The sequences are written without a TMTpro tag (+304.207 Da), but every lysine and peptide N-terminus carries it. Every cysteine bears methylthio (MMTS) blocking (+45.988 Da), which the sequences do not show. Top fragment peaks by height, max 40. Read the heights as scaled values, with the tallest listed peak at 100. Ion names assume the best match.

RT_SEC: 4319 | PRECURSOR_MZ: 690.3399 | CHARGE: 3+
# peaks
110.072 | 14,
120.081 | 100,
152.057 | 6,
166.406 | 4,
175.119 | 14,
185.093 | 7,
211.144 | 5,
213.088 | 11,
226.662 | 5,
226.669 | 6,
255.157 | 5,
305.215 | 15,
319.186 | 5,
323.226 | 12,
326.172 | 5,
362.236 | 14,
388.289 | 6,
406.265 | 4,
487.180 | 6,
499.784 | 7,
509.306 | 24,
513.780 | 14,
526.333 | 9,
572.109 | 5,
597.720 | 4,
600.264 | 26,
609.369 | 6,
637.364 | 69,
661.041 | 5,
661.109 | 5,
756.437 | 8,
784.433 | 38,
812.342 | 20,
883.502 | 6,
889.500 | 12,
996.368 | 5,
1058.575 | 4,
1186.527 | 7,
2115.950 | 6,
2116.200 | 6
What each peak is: y1 +R = 175.12, y3 +CY = 487.18, y4 +I = 600.26, y6 +PD = 812.34, y10 = 1186.53, b1 +G = 362.24, b2 +F = 509.31, b3 +Q = 637.36, b4 +F = 784.43, b5 +V = 883.50, a3 = 609.37, a4 = 756.44, internal PD-CO = 185.09, internal LP = 211.14, internal PD = 213.09, internal LPD = 326.17, imm(F) = 120.08, intact tag = 305.22
First choice: GFQFVSSSLPDICYR
How sure: 0.99
Precursor mass error: -5.0 ppm
Intensity explained: 72%
Bonds covered: 9 of 14
Protein: CCHC-type zinc finger nucleic acid binding protein (CNBP, P62633)
Position in protein: 42-56
Taxon: Homo sapiens
Measured neutral mass: 2067.998 Da

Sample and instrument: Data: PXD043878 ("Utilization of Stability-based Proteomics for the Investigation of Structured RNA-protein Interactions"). The sample originates from Homo sapiens. The proteins underwent trypsin digestion. Spectra were acquired by HCD fragmentation; the instrument was Orbitrap Exploris 480.